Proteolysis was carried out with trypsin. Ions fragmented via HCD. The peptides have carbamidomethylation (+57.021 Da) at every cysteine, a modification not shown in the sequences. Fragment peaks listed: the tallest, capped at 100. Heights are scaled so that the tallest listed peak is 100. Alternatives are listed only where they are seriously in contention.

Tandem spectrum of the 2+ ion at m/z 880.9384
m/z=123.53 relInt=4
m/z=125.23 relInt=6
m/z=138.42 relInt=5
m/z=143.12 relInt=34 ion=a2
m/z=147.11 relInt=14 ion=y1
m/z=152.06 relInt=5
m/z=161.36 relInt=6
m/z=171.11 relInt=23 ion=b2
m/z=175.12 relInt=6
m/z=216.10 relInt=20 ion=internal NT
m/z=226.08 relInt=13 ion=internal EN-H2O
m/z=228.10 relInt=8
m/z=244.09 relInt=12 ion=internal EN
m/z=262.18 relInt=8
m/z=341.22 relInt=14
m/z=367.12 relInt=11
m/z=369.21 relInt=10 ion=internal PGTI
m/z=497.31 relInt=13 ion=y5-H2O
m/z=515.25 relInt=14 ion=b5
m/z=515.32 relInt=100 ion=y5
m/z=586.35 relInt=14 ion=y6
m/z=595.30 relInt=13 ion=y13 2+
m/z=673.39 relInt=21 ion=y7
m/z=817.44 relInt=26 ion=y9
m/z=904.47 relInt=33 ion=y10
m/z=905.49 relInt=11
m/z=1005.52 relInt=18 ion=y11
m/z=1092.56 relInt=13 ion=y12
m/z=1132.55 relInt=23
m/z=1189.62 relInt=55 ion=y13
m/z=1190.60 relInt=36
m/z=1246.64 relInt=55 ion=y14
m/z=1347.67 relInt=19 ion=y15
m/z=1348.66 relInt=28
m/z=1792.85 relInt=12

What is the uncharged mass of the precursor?
The value is 1759.862 Da, the product of (m/z − 1.00728) and 2.

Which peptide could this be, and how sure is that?
- GIENTGPSTSGSSAPGTIK [0.99]

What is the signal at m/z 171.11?
The peak at m/z 171.11 belongs to b2, i.e. the first 2 residues (GI), charge 1+.